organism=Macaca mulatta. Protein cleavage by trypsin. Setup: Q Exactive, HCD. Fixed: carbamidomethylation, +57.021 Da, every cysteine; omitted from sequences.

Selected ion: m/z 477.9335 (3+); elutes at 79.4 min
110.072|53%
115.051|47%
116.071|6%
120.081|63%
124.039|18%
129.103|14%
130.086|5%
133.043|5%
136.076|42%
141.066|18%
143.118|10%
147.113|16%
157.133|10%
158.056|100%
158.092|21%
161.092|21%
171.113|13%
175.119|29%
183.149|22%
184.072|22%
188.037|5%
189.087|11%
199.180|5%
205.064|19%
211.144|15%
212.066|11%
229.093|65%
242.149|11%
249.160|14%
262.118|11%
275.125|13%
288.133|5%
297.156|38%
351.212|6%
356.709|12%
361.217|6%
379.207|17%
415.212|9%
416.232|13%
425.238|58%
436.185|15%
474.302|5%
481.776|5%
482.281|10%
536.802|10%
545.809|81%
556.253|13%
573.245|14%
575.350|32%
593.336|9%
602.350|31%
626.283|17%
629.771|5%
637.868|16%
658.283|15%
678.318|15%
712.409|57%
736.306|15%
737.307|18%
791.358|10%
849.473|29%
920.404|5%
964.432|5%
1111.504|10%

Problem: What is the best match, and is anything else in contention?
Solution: [Carbamyl]-NALGAIHHTISVR (highly likely)

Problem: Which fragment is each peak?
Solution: 110.072 = immonium H | 143.118 = internal-LG-CO | 158.056 = b1 | 158.092 = y1-NH3 | 171.113 = internal-LG | 175.119 = y1 | 212.066 = b2-NH3 | 229.093 = b2 | 242.149 = internal-ALG | 275.125 = internal-HH | 356.709 = y6²⁺ | 361.217 = y3 | 379.207 = internal-GAIH | 416.232 = y7-H2O²⁺ | 425.238 = y7²⁺ | 474.302 = y4 | 481.776 = y8²⁺ | 536.802 = y10-H2O²⁺ | 545.809 = y10²⁺ | 575.350 = y5 | 602.350 = y11²⁺ | 637.868 = y12²⁺ | 712.409 = y6 | 849.473 = y7